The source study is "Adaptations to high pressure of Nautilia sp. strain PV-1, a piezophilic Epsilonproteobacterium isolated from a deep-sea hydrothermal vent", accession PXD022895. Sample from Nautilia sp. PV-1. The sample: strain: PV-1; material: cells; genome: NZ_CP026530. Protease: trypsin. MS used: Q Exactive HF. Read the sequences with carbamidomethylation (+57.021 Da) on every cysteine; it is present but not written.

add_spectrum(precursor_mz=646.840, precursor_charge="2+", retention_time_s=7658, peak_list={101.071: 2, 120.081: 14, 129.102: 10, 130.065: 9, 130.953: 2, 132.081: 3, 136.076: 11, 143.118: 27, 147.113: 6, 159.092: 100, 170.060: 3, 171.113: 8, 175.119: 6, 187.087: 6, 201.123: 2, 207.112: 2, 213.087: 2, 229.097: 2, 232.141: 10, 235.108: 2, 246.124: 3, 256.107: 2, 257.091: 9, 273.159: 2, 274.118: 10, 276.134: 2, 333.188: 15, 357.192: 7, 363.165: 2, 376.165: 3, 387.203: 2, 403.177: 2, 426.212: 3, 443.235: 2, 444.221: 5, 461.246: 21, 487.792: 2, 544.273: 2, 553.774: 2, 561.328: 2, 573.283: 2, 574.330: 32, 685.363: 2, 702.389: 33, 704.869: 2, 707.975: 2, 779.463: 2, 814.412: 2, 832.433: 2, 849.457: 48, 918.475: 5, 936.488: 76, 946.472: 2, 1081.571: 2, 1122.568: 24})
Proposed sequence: GIWSFQLQTGR
Certainty: firm, 99%
PTMs: none | Elemental formula: C59H89N17O16 | Calculated mass: 1291.6673 Da | Explained intensity: 84% | From protein: Hydrogenase accessory protein HypB (hypB, B9L932) | Location: 93-103 | Observed mass: 1291.665 Da | Order taken from the database: G1-I2
Annotation:
  101.071 imm. Q
  120.081 imm. F
  143.118 a2
  159.092 imm. W
  171.113 b2
  175.119 y1
  207.112 internal SF-CO
  232.141 y2
  235.108 internal SF
  246.124 internal WS-CO
  256.107 internal WS-H2O
  274.118 internal WS
  276.134 internal FQ
  333.188 y3
  357.192 b3
  363.165 internal SFQ
  387.203 internal IWS
  426.212 b4-H2O
  443.235 y4-H2O
  444.221 b4
  461.246 y4
  573.283 b5-H2O
  574.330 y5
  685.363 y6-NH3
  702.389 y6
  832.433 b7
  849.457 y7
  918.475 y8-H2O
  936.488 y8
  1122.568 y9